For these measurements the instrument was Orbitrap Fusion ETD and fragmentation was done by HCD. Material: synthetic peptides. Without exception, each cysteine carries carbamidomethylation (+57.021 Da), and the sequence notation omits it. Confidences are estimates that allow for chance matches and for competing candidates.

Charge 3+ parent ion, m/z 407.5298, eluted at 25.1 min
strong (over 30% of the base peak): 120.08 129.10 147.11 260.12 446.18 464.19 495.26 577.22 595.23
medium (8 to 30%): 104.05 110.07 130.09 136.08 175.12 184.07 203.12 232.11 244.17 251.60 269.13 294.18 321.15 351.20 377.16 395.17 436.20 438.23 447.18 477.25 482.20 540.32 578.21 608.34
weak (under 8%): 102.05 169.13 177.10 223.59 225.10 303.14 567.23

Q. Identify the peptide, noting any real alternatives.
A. {"EQHSMLGSGFK": 0.99}

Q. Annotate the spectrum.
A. y1+ 147.11 | y2+ 294.18 | y3+ 351.20 | y4+ 438.23 | y5+ 495.26 | y6+ 608.34 | b3+ 395.17 | b4+ 482.20 | y1-H2O+ 129.10 | y1-NH3+ 130.09 | y5-H2O+ 477.25 | b3-H2O+ 377.16 | b5-H2O+ 595.23 | a1+ 102.05 | internal HS 225.10 | Imm-M 104.05 | Imm-H 110.07 | Imm-F 120.08